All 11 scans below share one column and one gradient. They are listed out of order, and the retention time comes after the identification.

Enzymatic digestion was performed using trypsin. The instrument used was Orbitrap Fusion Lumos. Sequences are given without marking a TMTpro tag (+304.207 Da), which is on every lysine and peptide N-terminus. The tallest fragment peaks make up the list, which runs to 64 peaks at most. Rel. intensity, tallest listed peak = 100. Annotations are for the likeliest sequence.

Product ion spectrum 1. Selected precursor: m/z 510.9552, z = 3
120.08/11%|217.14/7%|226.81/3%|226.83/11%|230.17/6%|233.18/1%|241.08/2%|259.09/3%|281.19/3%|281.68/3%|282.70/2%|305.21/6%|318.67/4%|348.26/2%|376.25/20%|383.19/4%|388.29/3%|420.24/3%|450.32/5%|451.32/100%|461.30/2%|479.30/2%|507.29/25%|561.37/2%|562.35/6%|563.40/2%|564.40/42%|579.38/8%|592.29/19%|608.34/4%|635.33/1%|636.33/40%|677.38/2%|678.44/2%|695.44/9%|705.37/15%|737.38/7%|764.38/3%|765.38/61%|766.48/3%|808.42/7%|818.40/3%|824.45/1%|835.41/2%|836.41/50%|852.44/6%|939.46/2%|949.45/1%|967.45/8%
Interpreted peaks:
241.08  internal EE-18
259.09  internal EE
282.70  y2^2
305.21  whole tag
348.26  a1
376.25  b1
451.32  y1
479.30  a2
507.29  b2
564.40  y2
608.34  a3
636.33  b3
695.44  y3
737.38  a4
765.38  b4
766.48  y4
808.42  a5
818.40  b5-18
836.41  b5
939.46  a6
949.45  b6-18
967.45  b6
Proposed peptide: AMEEAMIK, very high, 99%
Recorded at 63.6 min

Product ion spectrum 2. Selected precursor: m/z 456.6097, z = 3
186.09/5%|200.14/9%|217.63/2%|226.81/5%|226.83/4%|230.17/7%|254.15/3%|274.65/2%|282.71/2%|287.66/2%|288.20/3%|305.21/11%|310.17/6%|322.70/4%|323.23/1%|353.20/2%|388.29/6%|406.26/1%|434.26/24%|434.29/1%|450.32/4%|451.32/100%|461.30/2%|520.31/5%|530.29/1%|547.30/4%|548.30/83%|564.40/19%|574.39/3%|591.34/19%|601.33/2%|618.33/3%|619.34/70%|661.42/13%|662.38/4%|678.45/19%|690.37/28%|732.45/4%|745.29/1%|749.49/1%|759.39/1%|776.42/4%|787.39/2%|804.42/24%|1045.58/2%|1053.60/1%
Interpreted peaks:
186.09  internal NA
282.71  y2^2
305.21  whole tag
406.26  a1
434.26  b1
434.29  y1-17
451.32  y1
520.31  a2
530.29  b2-18
548.30  b2
564.40  y2
591.34  a3
601.33  b3-18
619.34  b3
661.42  y3-17
662.38  a4
678.45  y3
690.37  b4
732.45  y4-17
749.49  y4
776.42  a5
787.39  b5-17
804.42  b5
Proposed peptide: ENAANIK, very high, 99%
Recorded at 43.3 min

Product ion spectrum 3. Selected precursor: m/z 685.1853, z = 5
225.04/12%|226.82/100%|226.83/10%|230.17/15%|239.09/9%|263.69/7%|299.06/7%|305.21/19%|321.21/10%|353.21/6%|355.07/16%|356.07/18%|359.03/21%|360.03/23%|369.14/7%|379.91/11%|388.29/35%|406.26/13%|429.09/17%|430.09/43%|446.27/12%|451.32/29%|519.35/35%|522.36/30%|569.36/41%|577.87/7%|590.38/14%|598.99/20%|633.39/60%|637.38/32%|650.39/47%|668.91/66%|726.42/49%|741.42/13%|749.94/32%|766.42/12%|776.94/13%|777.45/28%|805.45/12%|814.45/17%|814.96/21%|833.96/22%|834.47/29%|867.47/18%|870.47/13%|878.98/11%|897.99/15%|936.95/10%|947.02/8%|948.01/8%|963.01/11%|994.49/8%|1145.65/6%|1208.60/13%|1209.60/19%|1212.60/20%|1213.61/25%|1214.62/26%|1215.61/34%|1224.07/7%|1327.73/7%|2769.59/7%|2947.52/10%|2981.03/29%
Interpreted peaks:
305.21  whole tag
406.26  b1
451.32  y1
519.35  b2
522.36  y2
569.36  b5^2
590.38  b3
633.39  b6^2
637.38  y3
650.39  y6^2
668.91  b7^2
726.42  b8^2
741.42  y8-17^2
749.94  y8^2
766.42  y4
776.94  b9^2
805.45  y9-18^2
814.45  y9^2
814.96  y9^2 13C
833.96  b10^2
834.47  b10^2 13C
867.47  y5
897.99  b11^2
Proposed peptide: TIADKQADTNQEQAKTEDAK, very high, 99%
Recorded at 47.3 min

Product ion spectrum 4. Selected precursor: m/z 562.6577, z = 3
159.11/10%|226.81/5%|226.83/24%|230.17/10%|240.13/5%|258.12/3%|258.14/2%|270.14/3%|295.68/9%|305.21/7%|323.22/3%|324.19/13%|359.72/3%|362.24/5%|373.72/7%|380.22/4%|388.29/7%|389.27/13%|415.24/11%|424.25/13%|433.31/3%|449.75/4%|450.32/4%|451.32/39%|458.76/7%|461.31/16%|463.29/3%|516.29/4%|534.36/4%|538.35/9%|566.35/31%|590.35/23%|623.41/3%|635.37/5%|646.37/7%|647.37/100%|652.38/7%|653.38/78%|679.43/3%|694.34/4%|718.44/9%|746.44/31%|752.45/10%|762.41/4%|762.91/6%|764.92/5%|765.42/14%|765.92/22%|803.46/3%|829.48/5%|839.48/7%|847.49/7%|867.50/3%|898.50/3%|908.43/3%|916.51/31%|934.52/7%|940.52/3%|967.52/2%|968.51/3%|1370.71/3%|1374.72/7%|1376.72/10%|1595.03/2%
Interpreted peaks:
240.13  internal GVT-18
258.14  internal GVT
305.21  whole tag
362.24  b1
433.31  a2
451.32  y1
461.31  b2
566.35  y2
590.35  b3
635.37  y3-18
647.37  b4
653.38  y3
718.44  a5
746.44  b5
752.45  y4
829.48  b6-18
839.48  y5
847.49  b6
916.51  b7-18
934.52  b7
940.52  y6
Proposed peptide: GVEGVTSVSDK, very high, 99%
Recorded at 52.5 min

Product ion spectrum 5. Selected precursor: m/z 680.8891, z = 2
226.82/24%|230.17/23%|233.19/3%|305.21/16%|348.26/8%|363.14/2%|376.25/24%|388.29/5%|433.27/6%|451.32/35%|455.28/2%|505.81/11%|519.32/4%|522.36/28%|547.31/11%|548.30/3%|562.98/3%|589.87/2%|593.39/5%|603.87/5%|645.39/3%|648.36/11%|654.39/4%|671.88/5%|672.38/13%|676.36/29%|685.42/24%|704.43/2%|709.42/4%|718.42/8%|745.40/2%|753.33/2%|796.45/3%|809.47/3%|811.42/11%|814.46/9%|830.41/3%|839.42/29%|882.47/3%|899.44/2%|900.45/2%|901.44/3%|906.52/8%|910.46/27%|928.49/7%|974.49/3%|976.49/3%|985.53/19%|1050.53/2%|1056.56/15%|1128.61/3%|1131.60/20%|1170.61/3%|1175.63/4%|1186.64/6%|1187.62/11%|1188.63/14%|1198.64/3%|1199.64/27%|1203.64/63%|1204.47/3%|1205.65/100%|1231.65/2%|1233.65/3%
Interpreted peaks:
305.21  whole tag
348.26  a1
376.25  b1
433.27  b2
451.32  y1
519.32  a3
522.36  y2
547.31  b3
648.36  a4
671.88  parent-18^2
672.38  parent-17^2
676.36  b4
685.42  y3
796.45  y4-18
811.42  a5
814.46  y4
839.42  b5
910.46  b6
985.53  y6
Proposed peptide: AGNEYAK, very high, 99%
Recorded at 39.4 min

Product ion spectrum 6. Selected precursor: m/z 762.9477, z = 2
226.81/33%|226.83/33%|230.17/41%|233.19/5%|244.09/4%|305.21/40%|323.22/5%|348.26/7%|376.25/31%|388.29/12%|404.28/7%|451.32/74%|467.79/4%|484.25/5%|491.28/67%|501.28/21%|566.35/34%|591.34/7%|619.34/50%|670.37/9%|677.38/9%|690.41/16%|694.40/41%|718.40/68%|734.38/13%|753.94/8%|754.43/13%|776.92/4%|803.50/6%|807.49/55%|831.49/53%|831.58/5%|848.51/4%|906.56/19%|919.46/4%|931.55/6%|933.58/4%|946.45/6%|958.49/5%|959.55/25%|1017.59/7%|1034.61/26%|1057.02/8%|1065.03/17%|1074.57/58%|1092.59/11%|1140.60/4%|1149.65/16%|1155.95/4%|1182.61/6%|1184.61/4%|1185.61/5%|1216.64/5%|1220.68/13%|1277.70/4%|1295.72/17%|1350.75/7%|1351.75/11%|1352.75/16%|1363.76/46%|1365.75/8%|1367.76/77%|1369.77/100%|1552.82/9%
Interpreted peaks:
244.09  internal DQ
305.21  whole tag
348.26  a1
376.25  b1
451.32  y1
491.28  b2
566.35  y2
591.34  a3
619.34  b3
677.38  y3-17
690.41  a4
694.40  y3
718.40  b4
753.94  parent-18^2
754.43  parent-17^2
807.49  y4
831.49  b5
906.56  y5
931.55  a6
959.55  b6
1017.59  y6-17
1034.61  y6
1074.57  b7
1149.65  y7
Proposed peptide: ADQVLQDK, very high, 99%
Recorded at 53.6 min

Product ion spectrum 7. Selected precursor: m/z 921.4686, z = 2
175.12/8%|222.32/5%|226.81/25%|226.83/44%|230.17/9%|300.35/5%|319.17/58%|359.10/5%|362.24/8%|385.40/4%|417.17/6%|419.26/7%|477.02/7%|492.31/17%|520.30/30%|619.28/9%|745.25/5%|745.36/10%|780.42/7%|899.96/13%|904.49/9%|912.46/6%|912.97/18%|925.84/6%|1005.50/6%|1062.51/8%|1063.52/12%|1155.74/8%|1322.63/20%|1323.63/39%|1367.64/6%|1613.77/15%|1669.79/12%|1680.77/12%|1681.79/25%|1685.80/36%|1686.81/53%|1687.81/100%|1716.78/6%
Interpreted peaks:
175.12  y1
319.17  y3
362.24  b1
417.17  y4-17
419.26  b2
492.31  a3
520.30  b3
619.28  y7
780.42  b5
912.46  parent-18^2
1005.50  y11
1062.51  y12
1322.63  y14
Proposed peptide: GGTPYGATTIAGGDGSR, very high, 99%
Recorded at 46.2 min

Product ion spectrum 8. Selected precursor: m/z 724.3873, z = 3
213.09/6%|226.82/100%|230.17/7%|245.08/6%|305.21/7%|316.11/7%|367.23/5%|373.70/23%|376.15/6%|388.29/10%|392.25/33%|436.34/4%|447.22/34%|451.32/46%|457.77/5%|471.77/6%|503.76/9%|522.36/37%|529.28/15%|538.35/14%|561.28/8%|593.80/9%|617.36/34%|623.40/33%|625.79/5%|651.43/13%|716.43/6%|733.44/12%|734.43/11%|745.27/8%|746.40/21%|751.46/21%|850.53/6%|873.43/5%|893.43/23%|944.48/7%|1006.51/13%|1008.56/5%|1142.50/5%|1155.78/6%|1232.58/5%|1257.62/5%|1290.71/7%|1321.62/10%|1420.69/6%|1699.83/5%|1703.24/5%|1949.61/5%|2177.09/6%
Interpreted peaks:
245.08  internal DE
305.21  whole tag
316.11  internal DEA
367.23  y4-18^2
392.25  b1
451.32  y1
522.36  y2
617.36  b3
623.40  y3
733.44  y4-18
734.43  y4-17
746.40  b4
751.46  y4
850.53  y5
893.43  b5
1006.51  b6
1232.58  b8-18
1257.62  b9-64
1321.62  b9
1420.69  b10
Proposed peptide: SPQEM(+15.99)IDEAVQTAK, very high, 99%
Recorded at 64.6 min

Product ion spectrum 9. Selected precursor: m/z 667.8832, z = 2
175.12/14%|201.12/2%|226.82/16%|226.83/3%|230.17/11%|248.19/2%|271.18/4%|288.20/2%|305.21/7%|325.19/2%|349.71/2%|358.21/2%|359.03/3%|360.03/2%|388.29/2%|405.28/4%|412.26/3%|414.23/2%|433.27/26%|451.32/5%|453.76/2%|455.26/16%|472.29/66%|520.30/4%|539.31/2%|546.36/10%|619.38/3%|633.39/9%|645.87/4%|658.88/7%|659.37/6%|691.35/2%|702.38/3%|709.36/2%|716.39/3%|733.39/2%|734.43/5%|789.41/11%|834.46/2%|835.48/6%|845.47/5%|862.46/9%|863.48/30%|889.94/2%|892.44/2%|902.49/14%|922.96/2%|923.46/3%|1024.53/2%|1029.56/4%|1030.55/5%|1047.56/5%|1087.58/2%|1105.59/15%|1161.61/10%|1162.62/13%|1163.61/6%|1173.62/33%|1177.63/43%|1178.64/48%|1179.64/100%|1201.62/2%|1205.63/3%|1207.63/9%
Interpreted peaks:
175.12  y1
271.18  y2-17
288.20  y2
305.21  whole tag
358.21  y3-17
405.28  a1
433.27  b1
455.26  y4-17
472.29  y4
546.36  b2
633.39  b3
658.88  parent-18^2
659.37  parent-17^2
702.38  y6
734.43  b4
789.41  y7
835.48  a5
845.47  b5-18
863.48  b5
902.49  y8
1029.56  b7-18
1030.55  b7-18 13C
1047.56  b7
Proposed peptide: QLSTEPSLR, very high, 99%
Recorded at 48.2 min

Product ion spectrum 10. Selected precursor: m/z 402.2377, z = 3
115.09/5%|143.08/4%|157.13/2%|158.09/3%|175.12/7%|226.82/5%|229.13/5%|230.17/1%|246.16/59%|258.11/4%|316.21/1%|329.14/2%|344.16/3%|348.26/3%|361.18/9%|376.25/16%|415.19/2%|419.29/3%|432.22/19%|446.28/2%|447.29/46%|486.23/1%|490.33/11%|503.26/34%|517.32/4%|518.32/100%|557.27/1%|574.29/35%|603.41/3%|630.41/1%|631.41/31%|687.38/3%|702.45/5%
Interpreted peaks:
115.09  internal AA-28
143.08  internal AA
158.09  y1-17
175.12  y1
229.13  y2-17
246.16  y2
258.11  internal AAD
329.14  internal AAAD
344.16  y3-17
348.26  a1
361.18  y3
376.25  b1
415.19  y4-17
419.29  a2
432.22  y4
447.29  b2
486.23  y5-17
490.33  a3
503.26  y5
518.32  b3
557.27  y6-17
574.29  y6
603.41  a4
631.41  b4
687.38  y7
702.45  b5
Proposed peptide: AAALAAADAR, very high, 99%
Recorded at 46.3 min

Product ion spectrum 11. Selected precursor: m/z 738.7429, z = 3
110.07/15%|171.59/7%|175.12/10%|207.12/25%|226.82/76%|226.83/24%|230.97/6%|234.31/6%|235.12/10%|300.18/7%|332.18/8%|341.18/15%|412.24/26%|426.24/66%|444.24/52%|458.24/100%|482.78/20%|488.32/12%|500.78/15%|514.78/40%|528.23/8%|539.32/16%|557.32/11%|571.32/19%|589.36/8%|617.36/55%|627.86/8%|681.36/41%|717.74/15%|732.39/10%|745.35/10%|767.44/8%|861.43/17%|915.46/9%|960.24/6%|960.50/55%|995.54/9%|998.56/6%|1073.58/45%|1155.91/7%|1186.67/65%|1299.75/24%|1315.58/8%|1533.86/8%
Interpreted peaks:
110.07  H immonium
175.12  y1
207.12  internal PH-28
235.12  internal PH
300.18  y5-18^2
458.24  b5^2
488.32  y4
514.78  b6^2
571.32  b7^2
617.36  y5
627.86  b8^2
681.36  b3
732.39  y6
767.44  y13^2
861.43  y7
960.50  y8
1073.58  y9
1186.67  y10
1299.75  y11
1533.86  y13
Proposed peptide: M(+15.99)QTPHILIVEDELVTR, very high, 99%
Recorded at 73.1 min